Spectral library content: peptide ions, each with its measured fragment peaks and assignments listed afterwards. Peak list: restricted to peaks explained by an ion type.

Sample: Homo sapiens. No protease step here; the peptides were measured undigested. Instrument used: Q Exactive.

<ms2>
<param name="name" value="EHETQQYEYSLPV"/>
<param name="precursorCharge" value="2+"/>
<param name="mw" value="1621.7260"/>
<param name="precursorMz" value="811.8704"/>
<mzs>136.076 215.139 267.109 735.306 753.317 898.372 1045.422 1277.506</mzs>
<intensities>38 100 6 14 13 7 20 12</intensities>
<label>"imm. Y" "y2" "b2" "b6-H2O" "b6" "b7-H2O" "b8" "b10-H2O"</label>
</ms2>
Assignment confidence: 99%

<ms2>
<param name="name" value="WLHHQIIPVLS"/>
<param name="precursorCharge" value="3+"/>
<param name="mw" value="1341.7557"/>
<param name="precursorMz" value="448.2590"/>
<mzs>106.051 110.072 159.092 169.134 197.129 201.124 211.145 219.135 266.125 272.177 275.126 379.209 403.184 437.231 492.291 516.270 546.295 574.291 674.354 685.319 702.349 787.440 798.412 815.433 900.521 911.497 928.517 997.578 1025.573 1124.632</mzs>
<intensities>56 9 15 30 16 10 2 9 4 6 5 3 5 9 7 9 4 12 7 9 66 74 4 100 20 3 69 3 9 2</intensities>
<label>"y1" "imm. H" "imm. W" "internal PV-CO" "internal PV" "y2-H2O" "internal IP" "y2" "internal HQ" "a2" "internal HH" "internal HQI" "internal HHQ" "b3" "internal HQII" "internal LHHQ" "a4" "b4" "a5" "b5-NH3" "b5" "a6" "b6-NH3" "b6" "a7" "b7-NH3" "b7" "a8" "b8" "b9"</label>
</ms2>
Assignment confidence: 99%

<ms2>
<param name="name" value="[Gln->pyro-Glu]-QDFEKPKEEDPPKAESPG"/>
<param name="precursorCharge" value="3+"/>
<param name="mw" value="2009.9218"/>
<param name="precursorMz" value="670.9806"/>
<mzs>155.082 157.097 173.092 185.092 189.087 195.113 217.082 226.155 260.124 277.119 323.208 346.142 374.135 391.707 394.246 484.242 503.175 513.269 523.291 599.267 610.322 685.353 696.321 764.395 782.406 856.417 985.462 1114.514 1211.525 1229.536 1604.757</mzs>
<intensities>10 6 100 10 7 5 6 28 13 13 16 9 12 8 5 7 5 12 16 38 66 20 6 7 78 9 9 17 24 91 7</intensities>
<label>"y2-H2O" "internal SP-CO" "y2" "internal SP" "internal ES-CO" "internal PP" "internal ES" "internal KP" "y3" "internal FE" "internal PPK" "a3" "b3" "y8++" "internal PPKA" "internal PKEE" "b4" "internal PKAES" "internal PPKAE" "internal PKEED" "internal PPKAES" "y7" "internal PKEEDP" "y8-H2O" "y8" "b7" "b8" "b9" "b10-H2O" "b10" "b14-H2O"</label>
</ms2>
Assignment confidence: 99%

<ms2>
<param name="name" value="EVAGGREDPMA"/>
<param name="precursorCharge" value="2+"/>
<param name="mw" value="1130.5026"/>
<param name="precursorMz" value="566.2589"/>
<mzs>84.045 90.056 102.056 104.054 201.107 201.124 211.108 221.098 229.100 229.119 282.146 318.149 458.200 552.294 681.337 775.344 796.361 814.369 832.364 893.414 903.402 911.425 1024.456</mzs>
<intensities>14 5 10 21 7 82 11 4 4 15 8 11 6 3 4 5 100 31 35 25 84 8 5</intensities>
<label>"imm. E-H2O" "y1" "a1" "imm. M" "internal PM-CO" "a2" "b2-H2O" "y2" "internal PM" "b2" "b3-H2O" "y3" "internal GRED" "b6-H2O" "b7-H2O" "y7" "b8-H2O" "b8" "y8" "b9-H2O" "y9" "b9" "b10-H2O"</label>
</ms2>
Assignment confidence: 99%